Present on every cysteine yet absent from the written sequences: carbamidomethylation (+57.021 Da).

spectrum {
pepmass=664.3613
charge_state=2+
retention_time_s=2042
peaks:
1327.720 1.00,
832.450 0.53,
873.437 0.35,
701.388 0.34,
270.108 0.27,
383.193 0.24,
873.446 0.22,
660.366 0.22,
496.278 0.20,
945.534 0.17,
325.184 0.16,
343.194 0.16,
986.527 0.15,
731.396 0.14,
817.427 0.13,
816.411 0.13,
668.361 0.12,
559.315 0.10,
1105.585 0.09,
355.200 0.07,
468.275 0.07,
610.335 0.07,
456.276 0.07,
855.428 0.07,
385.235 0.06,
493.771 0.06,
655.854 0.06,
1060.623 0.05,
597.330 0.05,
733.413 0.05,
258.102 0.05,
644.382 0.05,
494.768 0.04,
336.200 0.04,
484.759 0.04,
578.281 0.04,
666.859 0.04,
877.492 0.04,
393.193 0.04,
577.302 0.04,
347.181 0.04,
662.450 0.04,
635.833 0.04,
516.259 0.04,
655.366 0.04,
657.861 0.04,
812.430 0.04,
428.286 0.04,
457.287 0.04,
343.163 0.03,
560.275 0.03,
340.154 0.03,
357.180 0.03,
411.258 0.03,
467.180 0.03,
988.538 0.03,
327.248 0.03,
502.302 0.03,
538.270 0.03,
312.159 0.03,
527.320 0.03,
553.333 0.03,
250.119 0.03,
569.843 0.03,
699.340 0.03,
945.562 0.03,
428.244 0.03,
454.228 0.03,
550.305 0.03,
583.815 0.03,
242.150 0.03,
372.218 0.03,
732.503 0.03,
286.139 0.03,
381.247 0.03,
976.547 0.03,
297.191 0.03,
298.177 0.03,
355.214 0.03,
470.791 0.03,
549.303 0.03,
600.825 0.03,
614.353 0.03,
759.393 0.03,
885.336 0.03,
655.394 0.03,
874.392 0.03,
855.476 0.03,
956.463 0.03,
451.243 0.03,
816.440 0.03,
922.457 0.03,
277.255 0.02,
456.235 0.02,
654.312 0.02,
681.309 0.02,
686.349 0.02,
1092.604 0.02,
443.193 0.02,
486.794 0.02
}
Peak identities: y4 (502.302); y5 (559.315); y6 (660.366); y7 (731.396); y8 (832.450); y9 (945.534); b3 (270.108); b4 (383.193); b5 (496.278); b6 (597.330); b7 (668.361); p-H2O 2+ (655.366); p-NH3 2+ (655.854); p (1327.720); int GDL (286.139)
Sequences that fit:
1. PGDLITATGEVVR (very strong, 99%)
Mods: none
Monoisotopic mass: 1326.7143 Da
Mass error: -4.7 ppm
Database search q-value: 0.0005
Source protein: Thioesterase superfamily protein (CCNA_02169, A0A0H3CA05)
Location: 106-118

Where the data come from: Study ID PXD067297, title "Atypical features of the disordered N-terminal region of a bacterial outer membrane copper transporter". Organism(s): Caulobacter vibrioides NA1000. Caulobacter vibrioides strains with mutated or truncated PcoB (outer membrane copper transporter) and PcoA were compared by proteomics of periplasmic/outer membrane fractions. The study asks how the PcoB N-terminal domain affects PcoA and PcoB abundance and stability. Sample conditions: strain: NA1000; medium: PYE. Enzyme: trypsin. Mass spectrometer: timsTOF Pro.